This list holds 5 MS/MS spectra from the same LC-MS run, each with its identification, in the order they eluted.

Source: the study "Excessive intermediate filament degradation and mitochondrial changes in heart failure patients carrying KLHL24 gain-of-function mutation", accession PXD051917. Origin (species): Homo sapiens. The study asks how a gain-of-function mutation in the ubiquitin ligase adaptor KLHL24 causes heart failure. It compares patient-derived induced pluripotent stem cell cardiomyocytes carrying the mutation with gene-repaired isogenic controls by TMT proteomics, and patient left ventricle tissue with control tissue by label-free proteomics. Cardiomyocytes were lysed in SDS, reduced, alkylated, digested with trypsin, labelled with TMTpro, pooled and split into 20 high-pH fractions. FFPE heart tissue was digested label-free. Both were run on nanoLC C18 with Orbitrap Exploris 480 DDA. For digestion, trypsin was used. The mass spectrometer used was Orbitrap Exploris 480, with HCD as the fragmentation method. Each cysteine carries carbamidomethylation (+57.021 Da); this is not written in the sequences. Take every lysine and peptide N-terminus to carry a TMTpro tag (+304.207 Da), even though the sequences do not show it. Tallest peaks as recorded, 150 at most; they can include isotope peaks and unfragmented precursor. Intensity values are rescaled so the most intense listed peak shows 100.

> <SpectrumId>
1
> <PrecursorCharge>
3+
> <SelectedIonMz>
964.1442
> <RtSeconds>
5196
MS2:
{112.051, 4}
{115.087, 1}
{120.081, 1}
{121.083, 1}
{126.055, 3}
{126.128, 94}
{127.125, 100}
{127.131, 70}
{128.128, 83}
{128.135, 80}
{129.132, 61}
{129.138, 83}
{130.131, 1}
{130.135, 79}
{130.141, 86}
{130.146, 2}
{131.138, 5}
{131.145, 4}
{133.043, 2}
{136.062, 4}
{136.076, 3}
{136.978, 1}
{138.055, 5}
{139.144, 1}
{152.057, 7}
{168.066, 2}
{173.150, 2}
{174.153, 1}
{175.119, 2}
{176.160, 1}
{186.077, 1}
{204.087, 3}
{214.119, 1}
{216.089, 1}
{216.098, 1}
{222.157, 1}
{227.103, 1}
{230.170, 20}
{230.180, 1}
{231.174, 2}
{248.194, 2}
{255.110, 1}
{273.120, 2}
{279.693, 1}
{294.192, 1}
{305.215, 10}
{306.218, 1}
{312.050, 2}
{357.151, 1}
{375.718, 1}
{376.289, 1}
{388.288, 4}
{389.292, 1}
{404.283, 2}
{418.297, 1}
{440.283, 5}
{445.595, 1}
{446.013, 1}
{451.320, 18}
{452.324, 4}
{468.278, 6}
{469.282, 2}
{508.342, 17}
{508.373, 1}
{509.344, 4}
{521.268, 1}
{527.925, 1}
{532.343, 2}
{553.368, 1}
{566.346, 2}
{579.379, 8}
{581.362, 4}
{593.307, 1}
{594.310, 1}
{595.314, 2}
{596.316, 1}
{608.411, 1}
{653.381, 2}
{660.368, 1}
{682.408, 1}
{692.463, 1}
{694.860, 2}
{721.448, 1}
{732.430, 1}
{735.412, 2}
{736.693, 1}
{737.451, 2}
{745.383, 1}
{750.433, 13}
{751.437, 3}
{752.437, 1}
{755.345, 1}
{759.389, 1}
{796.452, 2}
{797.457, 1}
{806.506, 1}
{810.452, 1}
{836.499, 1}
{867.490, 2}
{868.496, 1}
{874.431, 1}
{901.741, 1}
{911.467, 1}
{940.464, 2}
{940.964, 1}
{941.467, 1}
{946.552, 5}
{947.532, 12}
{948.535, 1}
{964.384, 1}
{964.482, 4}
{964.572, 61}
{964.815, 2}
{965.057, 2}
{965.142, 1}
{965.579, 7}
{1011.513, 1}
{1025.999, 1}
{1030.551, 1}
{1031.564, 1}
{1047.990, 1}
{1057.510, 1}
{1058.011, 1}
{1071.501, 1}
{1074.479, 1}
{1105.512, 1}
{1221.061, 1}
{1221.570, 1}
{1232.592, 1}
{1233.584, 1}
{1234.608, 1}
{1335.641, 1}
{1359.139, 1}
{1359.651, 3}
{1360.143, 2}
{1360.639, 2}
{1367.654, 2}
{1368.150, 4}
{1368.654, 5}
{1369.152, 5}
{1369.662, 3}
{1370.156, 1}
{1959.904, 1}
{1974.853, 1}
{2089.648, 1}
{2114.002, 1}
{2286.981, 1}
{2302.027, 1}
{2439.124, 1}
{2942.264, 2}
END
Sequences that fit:
  YLTNAYSRDEFTNTCPSDK: 99%
Modified residues: only the fixed ones
Chemical formula: C113[13C]14H194N28[15N]4O42S
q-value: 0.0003
Source protein: Chloride intracellular channel protein 4 (CLIC4, Q9Y696)
Order not shown by the fragments: S7-D9, F11-N13, T14-C15
What each peak is: 120.081 imm F | 126.128 reporter | 127.125 reporter | 127.131 reporter | 128.128 reporter | 128.135 reporter | 129.132 reporter | 129.138 reporter | 130.131 reporter | 130.135 reporter | 130.141 reporter | 130.146 reporter | 131.138 reporter | 131.145 reporter | 133.043 imm C(cam) | 136.076 imm Y | 305.215 cleaved tag | 306.218 cleaved tag M+1 | 375.718 y4(2+) | 440.283 a1 | 451.320 y1 | 452.324 y1 M+1 | 468.278 b1 | 469.282 b1 M+1 | 553.368 a2 | 566.346 y2 | 581.362 b2 | 653.381 y3 | 682.408 b3 | 694.860 b9(2+) | 750.433 y4 | 751.437 y4 M+1 | 752.437 y4 M+2 | 759.389 b10(2+) | 796.452 b4 | 797.457 b4 M+1 | 867.490 b5 | 868.496 b5 M+1 | 874.431 b12-18(2+) | 940.464 b13(2+) | 940.964 b13(2+) M+1 | 941.467 b13(2+) M+2 | 1011.513 y6 | 1030.551 b6 | 1047.990 y15(2+)

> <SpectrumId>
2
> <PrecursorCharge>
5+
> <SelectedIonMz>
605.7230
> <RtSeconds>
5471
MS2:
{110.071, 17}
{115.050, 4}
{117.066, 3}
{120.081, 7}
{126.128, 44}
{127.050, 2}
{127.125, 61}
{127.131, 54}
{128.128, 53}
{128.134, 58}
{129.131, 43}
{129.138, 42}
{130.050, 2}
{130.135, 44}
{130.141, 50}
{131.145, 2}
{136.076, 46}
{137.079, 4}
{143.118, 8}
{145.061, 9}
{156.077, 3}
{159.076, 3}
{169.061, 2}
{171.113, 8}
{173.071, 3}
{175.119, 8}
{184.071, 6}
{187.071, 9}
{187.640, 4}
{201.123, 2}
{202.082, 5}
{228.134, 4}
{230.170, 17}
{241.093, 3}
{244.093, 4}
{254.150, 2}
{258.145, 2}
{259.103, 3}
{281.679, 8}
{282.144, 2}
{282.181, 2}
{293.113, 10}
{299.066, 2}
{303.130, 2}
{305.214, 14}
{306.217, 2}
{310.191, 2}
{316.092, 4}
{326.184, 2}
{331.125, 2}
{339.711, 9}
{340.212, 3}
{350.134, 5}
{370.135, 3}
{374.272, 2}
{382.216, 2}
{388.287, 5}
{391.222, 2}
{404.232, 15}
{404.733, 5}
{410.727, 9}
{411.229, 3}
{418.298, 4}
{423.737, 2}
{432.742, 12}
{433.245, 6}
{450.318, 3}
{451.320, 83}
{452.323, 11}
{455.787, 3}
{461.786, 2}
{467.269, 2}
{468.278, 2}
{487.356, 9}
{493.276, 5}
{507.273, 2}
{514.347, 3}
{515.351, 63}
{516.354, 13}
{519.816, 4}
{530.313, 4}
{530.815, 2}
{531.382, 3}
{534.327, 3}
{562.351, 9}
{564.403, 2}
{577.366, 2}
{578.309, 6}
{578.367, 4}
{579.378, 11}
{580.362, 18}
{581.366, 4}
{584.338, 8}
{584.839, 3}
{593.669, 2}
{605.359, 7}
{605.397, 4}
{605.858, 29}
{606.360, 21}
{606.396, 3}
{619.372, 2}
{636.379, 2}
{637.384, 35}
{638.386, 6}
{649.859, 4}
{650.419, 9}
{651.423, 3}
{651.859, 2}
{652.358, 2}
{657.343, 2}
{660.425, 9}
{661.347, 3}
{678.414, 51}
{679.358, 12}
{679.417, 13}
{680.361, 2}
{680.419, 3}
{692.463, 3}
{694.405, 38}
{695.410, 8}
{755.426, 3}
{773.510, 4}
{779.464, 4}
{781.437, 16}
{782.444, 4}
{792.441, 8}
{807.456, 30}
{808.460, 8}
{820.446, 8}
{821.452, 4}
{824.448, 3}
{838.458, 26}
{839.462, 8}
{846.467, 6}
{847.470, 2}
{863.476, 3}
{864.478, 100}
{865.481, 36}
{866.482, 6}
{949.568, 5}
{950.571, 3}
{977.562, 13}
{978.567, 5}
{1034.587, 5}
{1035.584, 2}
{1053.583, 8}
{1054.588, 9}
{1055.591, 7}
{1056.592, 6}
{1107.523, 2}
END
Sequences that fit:
  IIEIHQEMFNYNEHEVSKR: 90%
Modified residues: only the fixed ones
Chemical formula: C122[13C]14H212N32[15N]4O39S
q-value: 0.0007
Source protein: Pre-mRNA-processing factor 39 (PRPF39, Q86UA1)
Order not shown by the fragments: F9-Y11, N12-E13, E15-K18
What each peak is: 110.071 imm H | 120.081 imm F | 126.128 reporter | 127.125 reporter | 127.131 reporter | 128.128 reporter | 128.134 reporter | 129.131 reporter | 129.138 reporter | 130.135 reporter | 130.141 reporter | 131.145 reporter | 136.076 imm Y | 137.079 imm Y M+1 | 175.119 y1 | 305.214 cleaved tag | 306.217 cleaved tag M+1 | 418.298 b1 | 455.787 b5(2+) | 461.786 y5(2+) | 519.816 b6(2+) | 530.313 y6(2+) | 530.815 y6(2+) M+1 | 531.382 b2 | 584.338 b7(2+) | 584.839 b7(2+) M+1 | 649.859 b8(2+) | 651.859 y8(2+) | 652.358 y8(2+) M+1 | 660.425 b3 | 773.510 b4 | 1107.523 b15-18(2+)
Probably co-isolated: PLYEGLGSGGEK [z=3] - 451.320 y1 | 515.351 b2 | 580.362 y2 | 637.384 y3 | 678.414 b3 | 694.405 y4 | 781.437 y5 | 807.456 b4 | 838.458 y6 | 864.478 b5 | 977.562 b6 | 1034.587 b7

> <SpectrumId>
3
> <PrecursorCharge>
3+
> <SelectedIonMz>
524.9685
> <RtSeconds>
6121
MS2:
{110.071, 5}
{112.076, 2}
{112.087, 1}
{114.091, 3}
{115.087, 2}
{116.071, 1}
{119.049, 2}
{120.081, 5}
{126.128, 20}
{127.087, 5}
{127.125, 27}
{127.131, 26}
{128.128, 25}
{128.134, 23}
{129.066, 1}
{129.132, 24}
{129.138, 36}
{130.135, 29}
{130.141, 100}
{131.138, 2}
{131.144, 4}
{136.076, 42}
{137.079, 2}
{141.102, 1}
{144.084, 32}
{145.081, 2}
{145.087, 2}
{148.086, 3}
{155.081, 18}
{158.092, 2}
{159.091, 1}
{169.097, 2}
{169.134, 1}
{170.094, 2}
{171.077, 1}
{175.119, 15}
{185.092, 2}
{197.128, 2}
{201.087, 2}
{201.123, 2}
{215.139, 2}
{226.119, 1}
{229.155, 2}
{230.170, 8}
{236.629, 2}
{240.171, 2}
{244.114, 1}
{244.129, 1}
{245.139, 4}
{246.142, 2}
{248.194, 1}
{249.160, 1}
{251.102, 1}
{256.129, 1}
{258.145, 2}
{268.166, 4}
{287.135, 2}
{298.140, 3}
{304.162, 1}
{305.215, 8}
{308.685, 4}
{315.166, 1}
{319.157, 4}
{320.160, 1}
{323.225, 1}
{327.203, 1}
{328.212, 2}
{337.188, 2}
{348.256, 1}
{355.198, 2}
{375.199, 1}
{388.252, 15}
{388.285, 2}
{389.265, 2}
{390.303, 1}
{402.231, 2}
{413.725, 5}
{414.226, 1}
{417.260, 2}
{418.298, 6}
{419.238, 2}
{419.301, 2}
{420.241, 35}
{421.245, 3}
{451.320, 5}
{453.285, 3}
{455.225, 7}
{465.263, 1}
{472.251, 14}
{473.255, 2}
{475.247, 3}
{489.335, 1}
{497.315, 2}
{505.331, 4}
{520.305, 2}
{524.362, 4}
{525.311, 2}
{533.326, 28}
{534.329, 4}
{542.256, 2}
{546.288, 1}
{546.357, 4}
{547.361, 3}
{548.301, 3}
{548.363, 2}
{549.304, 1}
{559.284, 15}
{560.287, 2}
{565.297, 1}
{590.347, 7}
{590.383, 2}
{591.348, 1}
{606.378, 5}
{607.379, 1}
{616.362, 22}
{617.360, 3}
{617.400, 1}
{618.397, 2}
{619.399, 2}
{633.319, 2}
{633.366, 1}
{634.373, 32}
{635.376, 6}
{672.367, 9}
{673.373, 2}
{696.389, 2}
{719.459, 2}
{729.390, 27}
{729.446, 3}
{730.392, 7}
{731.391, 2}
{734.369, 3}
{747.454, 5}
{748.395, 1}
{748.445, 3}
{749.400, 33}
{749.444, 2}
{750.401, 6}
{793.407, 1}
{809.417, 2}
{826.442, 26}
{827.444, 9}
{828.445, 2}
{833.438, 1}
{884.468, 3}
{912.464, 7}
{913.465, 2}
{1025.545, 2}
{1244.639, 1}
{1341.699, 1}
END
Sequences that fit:
  DLTIPGLSPAER: 99%
Modified residues: only the fixed ones
Chemical formula: C63[13C]7H118N16[15N]2O22
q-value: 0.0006
Source protein: Acyl-CoA dehydrogenase family member 11 (ACAD11, Q709F0)
Order not shown by the fragments: none
What each peak is: 112.087 imm R-17 | 126.128 reporter | 127.087 int(PG-28) | 127.125 reporter | 127.131 reporter | 128.128 reporter | 128.134 reporter | 129.132 reporter | 129.138 reporter | 130.135 reporter | 130.141 reporter | 131.138 reporter | 131.144 reporter | 141.102 int(PA-28) | 155.081 int(PG) | 158.092 y1-17 | 169.097 int(PA) | 175.119 y1 | 185.092 int(SP) | 197.128 int(LT-18) | 201.087 int(AE) | 201.123 int(LS) | 215.139 int(LT) | 236.629 y4(2+) | 256.129 int(SPA) | 258.145 int(GLS) | 268.166 int(IPG) | 287.135 y2-17 | 298.140 int(PAE) | 304.162 y2 | 305.215 cleaved tag | 355.198 int(PGLS) | 375.199 y3 | 413.725 y8(2+) | 414.226 y8(2+) M+1 | 420.241 b1 | 421.245 b1 M+1 | 455.225 y4-17 | 472.251 y4 | 473.255 y4 M+1 | 505.331 a2 | 533.326 b2 | 534.329 b2 M+1 | 542.256 y5-17 | 559.284 y5 | 560.287 y5 M+1 | 606.378 a3 | 607.379 a3 M+1 | 616.362 b3-18 | 617.360 b3-18 M+1 | 634.373 b3 | 635.376 b3 M+1 | 672.367 y6 | 673.373 y6 M+1 | 719.459 a4 | 729.390 y7 | 729.446 b4-18 | 730.392 y7 M+1 | 731.391 y7 M+2 | 747.454 b4 | 809.417 y8-17 | 826.442 y8 | 827.444 y8 M+1 | 828.445 y8 M+2

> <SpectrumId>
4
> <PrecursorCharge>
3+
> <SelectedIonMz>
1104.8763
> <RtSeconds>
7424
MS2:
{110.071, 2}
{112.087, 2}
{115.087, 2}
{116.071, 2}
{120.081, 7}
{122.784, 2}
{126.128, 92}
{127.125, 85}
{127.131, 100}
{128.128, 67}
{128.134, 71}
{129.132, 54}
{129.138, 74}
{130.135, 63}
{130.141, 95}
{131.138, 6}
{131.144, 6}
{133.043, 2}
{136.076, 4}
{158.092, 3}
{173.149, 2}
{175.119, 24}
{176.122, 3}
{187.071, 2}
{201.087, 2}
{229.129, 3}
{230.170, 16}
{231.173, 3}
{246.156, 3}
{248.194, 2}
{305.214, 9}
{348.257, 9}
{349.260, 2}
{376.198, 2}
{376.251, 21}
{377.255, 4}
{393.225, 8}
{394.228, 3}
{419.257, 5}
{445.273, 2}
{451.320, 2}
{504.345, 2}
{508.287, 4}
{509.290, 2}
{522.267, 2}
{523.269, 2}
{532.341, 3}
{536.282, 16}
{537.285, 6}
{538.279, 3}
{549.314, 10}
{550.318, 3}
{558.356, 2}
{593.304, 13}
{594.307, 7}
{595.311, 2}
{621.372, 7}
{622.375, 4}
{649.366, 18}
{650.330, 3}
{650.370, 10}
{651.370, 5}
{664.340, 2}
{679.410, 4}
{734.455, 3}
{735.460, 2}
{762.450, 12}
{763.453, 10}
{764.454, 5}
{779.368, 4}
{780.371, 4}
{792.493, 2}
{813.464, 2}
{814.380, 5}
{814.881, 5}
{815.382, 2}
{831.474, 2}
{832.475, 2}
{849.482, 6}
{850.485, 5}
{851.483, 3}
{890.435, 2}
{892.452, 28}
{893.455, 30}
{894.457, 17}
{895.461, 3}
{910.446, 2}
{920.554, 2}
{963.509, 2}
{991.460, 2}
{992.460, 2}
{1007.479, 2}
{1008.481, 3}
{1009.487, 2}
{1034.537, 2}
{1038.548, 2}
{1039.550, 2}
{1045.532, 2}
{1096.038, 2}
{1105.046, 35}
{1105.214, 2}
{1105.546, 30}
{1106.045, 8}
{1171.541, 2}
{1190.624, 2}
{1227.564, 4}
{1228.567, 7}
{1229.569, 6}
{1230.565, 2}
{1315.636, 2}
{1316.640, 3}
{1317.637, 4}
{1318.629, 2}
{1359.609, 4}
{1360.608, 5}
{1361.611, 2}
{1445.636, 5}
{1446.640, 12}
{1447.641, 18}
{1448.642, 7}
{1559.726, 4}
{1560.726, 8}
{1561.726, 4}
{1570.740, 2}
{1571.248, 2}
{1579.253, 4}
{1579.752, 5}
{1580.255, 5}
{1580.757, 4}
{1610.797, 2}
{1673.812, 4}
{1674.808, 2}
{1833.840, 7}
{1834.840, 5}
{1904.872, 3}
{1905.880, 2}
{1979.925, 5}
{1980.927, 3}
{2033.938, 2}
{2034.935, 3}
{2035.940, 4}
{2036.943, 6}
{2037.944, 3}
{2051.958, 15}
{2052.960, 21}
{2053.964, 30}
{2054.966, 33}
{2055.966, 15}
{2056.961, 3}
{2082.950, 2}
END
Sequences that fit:
  NIFLQYASTEVDGERYMTPEDFVQR: 99%
Modified residues: only the fixed ones
Chemical formula: C141[13C]7H223N35[15N]2O47S
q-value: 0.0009
Source protein: Electrogenic aspartate/glutamate antiporter SLC25A12, mitochondrial (SLC25A12, O75746)
Order not shown by the fragments: Y6-D12, E14-T18, P19-E20, F22-Q24
What each peak is: 112.087 imm R-17 | 120.081 imm F | 126.128 reporter | 127.125 reporter | 127.131 reporter | 128.128 reporter | 128.134 reporter | 129.132 reporter | 129.138 reporter | 130.135 reporter | 130.141 reporter | 131.138 reporter | 131.144 reporter | 136.076 imm Y | 158.092 y1-17 | 175.119 y1 | 176.122 y1 M+1 | 305.214 cleaved tag | 419.257 b1 | 504.345 a2 | 532.341 b2 | 549.314 y4 | 550.318 y4 M+1 | 664.340 y5 | 679.410 b3 | 792.493 b4 | 814.380 y13(2+) | 814.881 y13(2+) M+1 | 815.382 y13(2+) M+2 | 890.435 y7 | 920.554 b5 | 1316.640 b20-17(2+) | 1570.740 y12
Probably co-isolated: ACLISMGYDLGEAEFAR [z=2] - 246.156 y2 | 393.225 y3 | 522.267 y4 | 536.282 b2 | 593.304 y5 | 649.366 b3 | 762.450 b4 | 779.368 y7 | 849.482 b5 | 892.452 y8 | 1007.479 y9 | 1227.564 y11 | 1315.636 b9 | 1445.636 y13

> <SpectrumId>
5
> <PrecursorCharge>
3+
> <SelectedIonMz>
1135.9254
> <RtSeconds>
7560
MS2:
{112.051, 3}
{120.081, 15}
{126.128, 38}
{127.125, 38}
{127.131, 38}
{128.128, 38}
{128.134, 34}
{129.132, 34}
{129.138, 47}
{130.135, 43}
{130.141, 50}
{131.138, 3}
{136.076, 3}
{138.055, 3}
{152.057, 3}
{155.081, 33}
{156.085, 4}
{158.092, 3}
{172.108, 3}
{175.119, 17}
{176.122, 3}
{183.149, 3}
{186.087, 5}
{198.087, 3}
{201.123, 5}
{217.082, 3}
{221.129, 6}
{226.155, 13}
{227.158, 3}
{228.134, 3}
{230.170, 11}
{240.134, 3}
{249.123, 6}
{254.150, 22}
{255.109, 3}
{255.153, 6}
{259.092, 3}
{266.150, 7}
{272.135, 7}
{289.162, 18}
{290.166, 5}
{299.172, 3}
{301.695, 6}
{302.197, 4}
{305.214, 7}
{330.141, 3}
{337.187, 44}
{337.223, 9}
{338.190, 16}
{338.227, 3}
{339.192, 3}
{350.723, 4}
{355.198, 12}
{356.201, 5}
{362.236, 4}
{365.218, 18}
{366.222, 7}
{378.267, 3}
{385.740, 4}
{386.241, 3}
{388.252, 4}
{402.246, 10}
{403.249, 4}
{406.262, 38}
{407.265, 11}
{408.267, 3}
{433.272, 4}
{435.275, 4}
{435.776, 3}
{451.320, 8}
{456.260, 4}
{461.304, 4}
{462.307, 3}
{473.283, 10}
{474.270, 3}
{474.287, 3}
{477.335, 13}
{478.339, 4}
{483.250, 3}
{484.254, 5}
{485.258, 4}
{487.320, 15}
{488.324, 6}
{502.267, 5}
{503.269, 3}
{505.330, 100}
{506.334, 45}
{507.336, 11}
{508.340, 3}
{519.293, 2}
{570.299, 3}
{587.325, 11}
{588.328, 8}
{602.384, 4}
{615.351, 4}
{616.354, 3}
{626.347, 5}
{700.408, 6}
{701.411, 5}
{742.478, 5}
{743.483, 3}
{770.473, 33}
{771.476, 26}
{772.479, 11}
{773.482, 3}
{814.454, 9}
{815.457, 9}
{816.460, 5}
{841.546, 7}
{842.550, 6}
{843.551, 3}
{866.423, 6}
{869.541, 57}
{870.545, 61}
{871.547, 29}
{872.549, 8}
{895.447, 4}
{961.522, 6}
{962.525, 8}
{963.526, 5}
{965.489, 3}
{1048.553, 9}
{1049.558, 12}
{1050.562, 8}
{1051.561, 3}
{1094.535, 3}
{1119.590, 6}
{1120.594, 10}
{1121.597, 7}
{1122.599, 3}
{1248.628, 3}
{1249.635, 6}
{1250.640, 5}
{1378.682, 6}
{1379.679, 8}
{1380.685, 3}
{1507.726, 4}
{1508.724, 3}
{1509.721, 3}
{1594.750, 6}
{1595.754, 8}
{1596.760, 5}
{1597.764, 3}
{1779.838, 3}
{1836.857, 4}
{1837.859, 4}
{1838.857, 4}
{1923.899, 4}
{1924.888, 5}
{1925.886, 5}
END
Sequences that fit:
  TVPPAVPGVTFLSGGQSEEEASFNLNAINR: 99%
Modified residues: only the fixed ones
Chemical formula: C144[13C]7H238N38[15N]2O49
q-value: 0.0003
Source protein: Fructose-bisphosphate aldolase C (ALDOC, P09972)
Order not shown by the fragments: P4-A5, P7-E19
What each peak is: 120.081 imm F | 126.128 reporter | 127.125 reporter | 127.131 reporter | 128.128 reporter | 128.134 reporter | 129.132 reporter | 129.138 reporter | 130.135 reporter | 130.141 reporter | 131.138 reporter | 155.081 int(PG) | 156.085 int(PG) M+1 | 158.092 y1-17 | 175.119 y1 | 176.122 y1 M+1 | 186.087 int(GQ) | 201.123 int(VT) | 217.082 int(SE) | 221.129 int(TF-28) | 228.134 int(NL) | 249.123 int(TF) | 254.150 int(VPG) | 255.153 int(VPG) M+1 | 259.092 int(EE) | 266.150 int(PPA) | 272.135 y2-17 | 289.162 y2 | 290.166 y2 M+1 | 299.172 int(LNA) | 305.214 cleaved tag | 330.141 int(SGGQ) | 355.198 int(PGVT) | 356.201 int(PGVT) M+1 | 365.218 int(VPPA) | 366.222 int(VPPA) M+1 | 378.267 a1 | 402.246 y3 | 403.249 y3 M+1 | 406.262 b1 | 407.265 b1 M+1 | 408.267 b1 M+2 | 456.260 y4-17 | 473.283 y4 | 474.287 y4 M+1 | 477.335 a2 | 478.339 a2 M+1 | 487.320 b2-18 | 488.324 b2-18 M+1 | 502.267 int(PGVTF) | 503.269 int(PGVTF) M+1 | 505.330 b2 | 506.334 b2 M+1 | 507.336 b2 M+2 | 508.340 b2 M+3 | 519.293 int(PPAVPG) | 570.299 y5-17 | 587.325 y5 | 588.328 y5 M+1 | 602.384 b3 | 615.351 int(PGVTFL) | 616.354 int(PGVTFL) M+1 | 700.408 y6 | 701.411 y6 M+1 | 742.478 a5 | 743.483 a5 M+1 | 770.473 b5 | 771.476 b5 M+1 | 772.479 b5 M+2 | 773.482 b5 M+3 | 814.454 y7 | 815.457 y7 M+1 | 816.460 y7 M+2 | 841.546 a6 | 842.550 a6 M+1 | 843.551 a6 M+2 | 869.541 b6 | 870.545 b6 M+1 | 871.547 b6 M+2 | 872.549 b6 M+3 | 961.522 y8 | 1048.553 y9 | 1049.558 y9 M+1 | 1050.562 y9 M+2 | 1051.561 y9 M+3 | 1119.590 y10 | 1248.628 y11